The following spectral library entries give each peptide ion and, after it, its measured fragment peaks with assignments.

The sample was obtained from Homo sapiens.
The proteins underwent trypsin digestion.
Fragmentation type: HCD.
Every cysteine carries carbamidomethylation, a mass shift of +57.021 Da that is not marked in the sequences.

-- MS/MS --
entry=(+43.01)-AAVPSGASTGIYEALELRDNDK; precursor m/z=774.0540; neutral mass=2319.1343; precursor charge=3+
|| m/z || Relative || Annotation ||
|| 102.055 || 27 || Imm-E ||
|| 115.050 || 442 || b1 ||
|| 120.081 || 137 ||  ||
|| 129.102 || 83 || y1-H2O ||
|| 130.086 || 30 || y1-NH3 ||
|| 136.076 || 138 || Imm-Y ||
|| 147.113 || 46 || y1 ||
|| 157.097 || 79 || internal PS-CO ||
|| 158.092 || 79 || a2 ||
|| 181.139 || 138 ||  ||
|| 185.092 || 79 || internal PS ||
|| 186.087 || 999 || b2 ||
|| 199.107 || 53 ||  ||
|| 224.102 || 55 || internal PSG-H2O ||
|| 227.102 || 58 ||  ||
|| 228.134 || 46 ||  ||
|| 230.077 || 48 || internal DN ||
|| 242.113 || 97 || internal PSG ||
|| 257.160 || 160 || a3 ||
|| 285.155 || 214 || b3 ||
|| 291.165 || 25 ||  ||
|| 313.150 || 161 || internal PSGA ||
|| 332.131 || 26 ||  ||
|| 376.182 || 28 || y3 ||
|| 456.265 || 51 ||  ||
|| 522.231 || 29 ||  ||
|| 540.240 || 25 ||  ||
|| 603.334 || 66 ||  ||
|| 619.265 || 48 ||  ||
|| 643.340 || 58 ||  ||
|| 647.310 || 53 || y5 ||
|| 671.334 || 60 ||  ||
|| 683.334 || 54 || y11++ ||
|| 717.375 || 118 ||  ||
|| 760.393 || 114 || y6 ||
|| 818.912 || 25 || y14++ ||
|| 829.403 || 58 ||  ||
|| 830.469 || 44 ||  ||
|| 831.460 || 77 ||  ||
|| 838.409 || 49 ||  ||
|| 862.422 || 56 || y15++ ||
|| 889.437 || 106 || y7 ||
|| 926.456 || 62 || y17++ ||
|| 926.957 || 77 || y17++ isotope ||
|| 945.449 || 56 ||  ||
|| 959.503 || 75 ||  ||
|| 969.971 || 86 || y18++ ||
|| 970.478 || 125 || y18++ isotope ||
|| 1002.521 || 103 || y8 ||
|| 1009.492 || 50 || y19-H2O++ ||
|| 1009.991 || 74 || y19-NH3++ ||
|| 1018.499 || 333 || y19++ ||
|| 1031.543 || 49 ||  ||
|| 1056.500 || 25 ||  ||
|| 1073.560 || 122 || y9 ||
|| 1202.599 || 113 || y10 ||
|| 1219.555 || 50 ||  ||
|| 1237.567 || 68 ||  ||
|| 1348.640 || 29 || y11-NH3 ||
|| 1365.662 || 261 || y11 ||
|| 1478.734 || 24 || y12 ||
|| 1535.769 || 109 || y13 ||
|| 1636.814 || 62 || y14 ||
|| 1723.851 || 26 || y15 ||
Est. probability: 99%